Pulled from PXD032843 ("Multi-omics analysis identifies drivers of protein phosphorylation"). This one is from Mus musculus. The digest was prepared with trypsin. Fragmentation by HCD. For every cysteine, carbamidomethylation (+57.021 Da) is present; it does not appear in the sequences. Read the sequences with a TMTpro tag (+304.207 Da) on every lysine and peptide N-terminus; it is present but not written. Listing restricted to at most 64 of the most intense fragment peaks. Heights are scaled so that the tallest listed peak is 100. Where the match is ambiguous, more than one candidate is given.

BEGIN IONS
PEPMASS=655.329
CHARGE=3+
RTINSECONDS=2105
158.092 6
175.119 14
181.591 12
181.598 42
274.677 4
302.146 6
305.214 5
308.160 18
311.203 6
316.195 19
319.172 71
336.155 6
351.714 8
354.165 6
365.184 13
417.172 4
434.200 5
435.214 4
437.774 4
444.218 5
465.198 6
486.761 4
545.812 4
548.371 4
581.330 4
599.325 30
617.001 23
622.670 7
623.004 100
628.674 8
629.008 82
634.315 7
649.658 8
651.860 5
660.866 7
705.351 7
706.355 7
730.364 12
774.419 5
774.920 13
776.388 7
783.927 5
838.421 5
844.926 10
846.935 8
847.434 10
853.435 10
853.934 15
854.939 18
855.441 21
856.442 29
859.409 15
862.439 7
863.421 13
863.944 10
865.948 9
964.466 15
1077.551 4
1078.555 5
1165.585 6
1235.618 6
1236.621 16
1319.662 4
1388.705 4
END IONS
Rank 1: SRT[+79.9663]ASLTSAASIDGSR
Est. probability: 80%
Next best: S[+79.9663]RTASLTSAASIDGSR 15%
From protein: Protein NDRG2 (Ndrg2, Q9QYG0)
Residues: 328-343
Interpreted peaks (first sequence): y1 = 175.119 | y3 = 319.172 | y4 = 434.200 | y6 = 634.315 | y7 = 705.351 | y8 = 776.388 | y9 = 863.421 | y10 = 964.466 | y11 = 1077.551 | y13 = 1235.618 | b2++ = 274.677 | b3++ = 365.184 | b5++ = 444.218 | y1-NH3 = 158.092 | y3-NH3 = 302.146 | y4-NH3 = 417.172 | b3-H3PO4++ = 316.195 | b4-H3PO4++ = 351.714 | b5-H2O++ = 435.214 | b8-H3PO4++ = 545.812 | b9-H3PO4++ = 581.330 | b13-H3PO4++ = 774.419 | prec-H3PO4+++ = 622.670 | prec-NH3+++ = 649.658 | cleaved tag = 305.214 | y11 isotope = 1078.555